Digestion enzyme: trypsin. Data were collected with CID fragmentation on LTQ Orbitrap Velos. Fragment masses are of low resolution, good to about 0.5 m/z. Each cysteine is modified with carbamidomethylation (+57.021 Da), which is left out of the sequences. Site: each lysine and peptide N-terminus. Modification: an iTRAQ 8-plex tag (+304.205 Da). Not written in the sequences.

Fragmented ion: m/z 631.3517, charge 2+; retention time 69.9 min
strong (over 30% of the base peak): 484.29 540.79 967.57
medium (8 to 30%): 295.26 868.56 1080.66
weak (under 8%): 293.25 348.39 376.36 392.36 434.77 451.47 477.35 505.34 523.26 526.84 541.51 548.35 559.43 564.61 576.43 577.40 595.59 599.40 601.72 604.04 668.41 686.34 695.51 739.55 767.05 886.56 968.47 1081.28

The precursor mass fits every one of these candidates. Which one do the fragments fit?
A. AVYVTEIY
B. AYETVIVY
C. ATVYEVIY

Option: C; peptide: ATVYEVIY. Totals of matched b and y ions: 5 for A, 5 for B and 11 for C.

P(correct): 99%
Peak labels:
* 967.57 = b(6)
* 868.56 = b(5)
* 1080.66 = b(7)
* 295.26 = y(2)
* 576.43 = b(3)
* 686.34 = y(5)
* 739.55 = b(4)
* 505.34 = y(4)-H2O
* 968.47 = b(6) iso1